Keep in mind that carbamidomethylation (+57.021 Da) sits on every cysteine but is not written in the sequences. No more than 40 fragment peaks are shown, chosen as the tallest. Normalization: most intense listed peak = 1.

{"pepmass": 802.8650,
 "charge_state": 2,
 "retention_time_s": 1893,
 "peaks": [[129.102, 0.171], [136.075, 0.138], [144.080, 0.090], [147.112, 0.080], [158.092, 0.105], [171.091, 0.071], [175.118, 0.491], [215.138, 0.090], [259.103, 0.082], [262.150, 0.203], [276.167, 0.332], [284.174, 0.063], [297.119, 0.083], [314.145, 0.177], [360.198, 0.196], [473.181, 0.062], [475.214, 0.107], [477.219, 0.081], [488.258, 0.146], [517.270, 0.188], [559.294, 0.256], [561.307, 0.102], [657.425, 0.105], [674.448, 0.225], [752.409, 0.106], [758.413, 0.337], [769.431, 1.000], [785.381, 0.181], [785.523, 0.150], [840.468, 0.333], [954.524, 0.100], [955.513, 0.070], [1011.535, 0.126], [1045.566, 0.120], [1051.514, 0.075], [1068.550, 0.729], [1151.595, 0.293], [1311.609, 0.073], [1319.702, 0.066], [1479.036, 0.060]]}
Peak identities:
mz,ion
158.092,y1-NH3
175.118,y1
259.103,b4
314.145,internal-QGQ
360.198,y3
473.181,b6-CH4SO
488.258,y4
559.294,y5
752.409,y7-NH3
769.431,y7
840.468,y8
954.524,y9
1011.535,y10
1051.514,y11-NH3
1068.550,y11
1151.595,y12-CH4SO
Putative peptide: SGGGMM[Oxidation]GGNAPLAQGQR
Match confidence: fair, 80%
Close rivals: SGGGM[Oxidation]MGGNAPLAQGQR - speculative, 15%
Too few site-determining ions to place the modification firmly.

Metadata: Biological source: Schistosoma mansoni. Sample details: material: male head; time: adult, 45 days after mouse infection; sex: male. Peptides were produced with trypsin as the protease.